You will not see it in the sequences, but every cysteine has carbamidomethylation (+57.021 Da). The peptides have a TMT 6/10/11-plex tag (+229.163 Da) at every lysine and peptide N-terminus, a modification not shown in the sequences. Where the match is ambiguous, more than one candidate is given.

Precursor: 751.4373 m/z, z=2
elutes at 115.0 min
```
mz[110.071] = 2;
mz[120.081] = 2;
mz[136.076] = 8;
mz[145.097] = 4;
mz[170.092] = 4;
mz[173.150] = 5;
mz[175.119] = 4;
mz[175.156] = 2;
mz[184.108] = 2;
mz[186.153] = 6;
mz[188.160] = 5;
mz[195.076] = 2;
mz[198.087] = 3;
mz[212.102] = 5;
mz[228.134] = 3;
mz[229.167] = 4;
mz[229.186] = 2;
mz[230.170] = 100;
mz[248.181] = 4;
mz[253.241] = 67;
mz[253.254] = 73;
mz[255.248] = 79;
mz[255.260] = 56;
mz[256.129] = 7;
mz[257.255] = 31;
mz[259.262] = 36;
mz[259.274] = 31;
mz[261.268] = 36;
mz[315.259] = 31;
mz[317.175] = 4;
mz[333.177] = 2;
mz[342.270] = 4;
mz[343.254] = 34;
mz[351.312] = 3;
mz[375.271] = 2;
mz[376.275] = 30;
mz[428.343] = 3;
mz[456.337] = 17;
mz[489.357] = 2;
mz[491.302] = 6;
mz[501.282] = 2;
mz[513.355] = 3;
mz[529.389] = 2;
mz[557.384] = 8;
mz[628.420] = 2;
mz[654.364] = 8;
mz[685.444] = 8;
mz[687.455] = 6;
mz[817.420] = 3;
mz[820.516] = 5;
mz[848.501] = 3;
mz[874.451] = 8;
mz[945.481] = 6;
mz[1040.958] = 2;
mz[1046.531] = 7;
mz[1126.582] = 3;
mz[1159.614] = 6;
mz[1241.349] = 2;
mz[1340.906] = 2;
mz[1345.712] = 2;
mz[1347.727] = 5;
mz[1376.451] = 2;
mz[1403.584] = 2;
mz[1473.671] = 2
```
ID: IITAGYYDK (confidence 0.99)
PTMs: only the fixed ones
Molecular formula: C65[13C]8H114N12[15N]2O19
Theoretical neutral mass: 1500.8594 Da
Precursor error: +0.4 ppm
Intensity explained: 36%
Bonds covered: 8 of 8
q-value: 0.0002
Protein match: Protein OS-9 (MGAL_10B063916, A0A8B6FSS6)
Taxon: Mytilus galloprovincialis
Stretches of unproven order: none
Peaks accounted for: 136.076 is Imm-Y; 230.170 is intact tag; 315.259 is a1; 343.254 is b1; 376.275 is y1; 428.343 is a2; 456.337 is b2; 491.302 is y2; 529.389 is a3; 557.384 is b3; 628.420 is b4; 654.364 is y3; 685.444 is b5; 817.420 is y4; 820.516 is a6; 848.501 is b6; 874.451 is y5; 945.481 is y6; 1046.531 is y7; 1126.582 is b8; 1159.614 is y8

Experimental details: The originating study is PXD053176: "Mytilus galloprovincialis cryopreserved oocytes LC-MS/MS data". Material from Mytilus galloprovincialis was analysed. Conditions of this sample: material: oocytes; multiplexed conditions: seawater control, DMSO 1.5 M, ethylene glycol 1.5 M, each cryoprotectant with flash freezing or monitored slow freezing; fraction: 5. Cleavage enzyme: trypsin. Acquisition was done on LTQ Orbitrap Elite.